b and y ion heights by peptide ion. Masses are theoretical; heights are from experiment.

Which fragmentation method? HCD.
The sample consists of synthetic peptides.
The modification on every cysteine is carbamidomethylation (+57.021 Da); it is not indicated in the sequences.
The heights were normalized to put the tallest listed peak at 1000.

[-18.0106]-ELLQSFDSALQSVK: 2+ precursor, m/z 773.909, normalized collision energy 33
(147.11 250) <y1>
(225.12 90) <b2>
(246.18 90) <y2>
(333.21 470) <y3>
(338.21 590) <b3>
(461.27 300) <y4>
(466.27 250) <b4>
(553.30 240) <b5>
(574.36 260) <y5>
(605.31 20) <y11^2+>
(645.39 190) <y6>
(700.37 10) <b6>
(732.43 390) <y7>
(815.39 30) <b7>
(847.45 720) <y8>
(902.43 20) <b8>
(994.52 530) <y9>
(1081.55 1000) <y10>
(1209.61 90) <y11>

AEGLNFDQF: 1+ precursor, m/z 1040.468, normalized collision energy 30
(201.09 360) <b2>
(258.11 1000) <b3>
(294.14 330) <y2>
(371.19 350) <b4>
(409.17 110) <y3>
(485.24 380) <b5>
(556.24 150) <y4>
(632.30 380) <b6>
(670.28 170) <y5>
(747.33 260) <b7>
(875.39 110) <b8>

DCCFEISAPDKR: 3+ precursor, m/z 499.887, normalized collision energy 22
(152.11 30) <y2^2+>
(258.15 50) <y4^2+>
(276.06 210) <b2>
(293.67 30) <y5^2+>
(303.21 70) <y2>
(337.19 60) <y6^2+>
(393.73 60) <y7^2+>
(436.10 40) <b3>
(515.29 110) <y4>
(531.78 340) <y9^2+>
(583.16 10) <b4>
(586.33 30) <y5>
(611.80 1000) <y10^2+>
(673.36 80) <y6>
(691.81 20) <y11^2+>
(712.21 60) <b5>
(786.45 20) <y7>
(825.29 20) <b6>
(915.49 10) <y8>

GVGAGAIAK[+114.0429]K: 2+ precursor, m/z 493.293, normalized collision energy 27
(147.11 180) <y1>
(157.10 250) <b2>
(214.12 410) <b3>
(285.16 200) <b4>
(389.25 220) <y2>
(415.25 130) <y8^2+>
(460.29 500) <y3>
(464.78 130) <y9^2+>
(573.37 500) <y4>
(644.41 210) <y5>
(701.43 1000) <y6>
(772.47 180) <y7>
(829.49 810) <y8>

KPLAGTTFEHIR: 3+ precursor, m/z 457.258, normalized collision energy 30
(175.12 167) <y1>
(213.13 198) <y3^2+>
(226.15 156) <b2>
(288.20 302) <y2>
(351.19 229) <y5^2+>
(401.71 146) <y6^2+>
(425.26 719) <y3>
(480.75 219) <y8^2+>
(516.27 531) <y9^2+>
(554.30 729) <y4>
(568.35 229) <b6>
(572.81 417) <y10^2+>
(621.34 1000) <y11^2+>
(669.39 250) <b7>
(701.37 552) <y5>
(802.42 271) <y6>
(816.46 229) <b8>
(903.47 198) <y7>
(960.49 448) <y8>
(1031.53 729) <y9>
(1144.61 188) <y10>